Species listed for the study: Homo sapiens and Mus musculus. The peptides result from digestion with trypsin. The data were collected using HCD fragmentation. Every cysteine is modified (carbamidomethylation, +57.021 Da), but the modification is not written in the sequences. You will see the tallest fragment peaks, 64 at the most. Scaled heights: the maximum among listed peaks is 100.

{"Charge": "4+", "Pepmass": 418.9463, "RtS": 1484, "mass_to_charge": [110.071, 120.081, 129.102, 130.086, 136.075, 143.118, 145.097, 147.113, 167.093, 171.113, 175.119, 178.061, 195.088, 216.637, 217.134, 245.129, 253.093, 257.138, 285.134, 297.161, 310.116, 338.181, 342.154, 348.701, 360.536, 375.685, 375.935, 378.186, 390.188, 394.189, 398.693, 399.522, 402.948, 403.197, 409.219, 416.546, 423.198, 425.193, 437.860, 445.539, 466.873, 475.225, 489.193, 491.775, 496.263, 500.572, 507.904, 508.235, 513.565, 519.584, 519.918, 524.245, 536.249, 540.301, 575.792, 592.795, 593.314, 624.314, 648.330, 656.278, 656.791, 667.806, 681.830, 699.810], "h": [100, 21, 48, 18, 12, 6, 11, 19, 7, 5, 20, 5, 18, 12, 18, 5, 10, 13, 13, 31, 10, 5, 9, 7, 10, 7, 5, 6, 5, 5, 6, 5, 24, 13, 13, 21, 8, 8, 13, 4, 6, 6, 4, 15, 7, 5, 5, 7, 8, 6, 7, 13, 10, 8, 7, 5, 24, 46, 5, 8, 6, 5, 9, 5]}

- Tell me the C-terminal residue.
  Lysine, symbol K.

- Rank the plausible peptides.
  {"HFGM[Oxidation]LHRWDDSQK": 0.99}

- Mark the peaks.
    110.071 imm(H)
  120.081 imm(F)
  129.102 y1-H2O
  130.086 y1-NH3
  147.113 y1
  257.138 a2
  285.134 b2
  342.154 b3
  399.522 b9+++
  402.948 p-CH4SO++++
  403.197 p-CH4SO++++ iso1
  425.193 b4-CH4SO
  437.860 b10+++
  466.873 b11+++
  489.193 b4
  536.249 y8++
  592.795 y9++
  656.278 b10++
  699.810 b11++

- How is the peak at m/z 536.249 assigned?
  Peak m/z 536.249 -> y8++: the last 8 residues (HRWDDSQK), charge 2+.

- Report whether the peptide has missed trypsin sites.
  missed=1; after R7.

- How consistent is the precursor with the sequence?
  Calculation gives m/z 418.9467, hence an error of -0.9 ppm.

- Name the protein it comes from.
  Hsp90 co-chaperone Cdc37 (Cdc37, Q61081, Mus musculus), residues 162 to 174.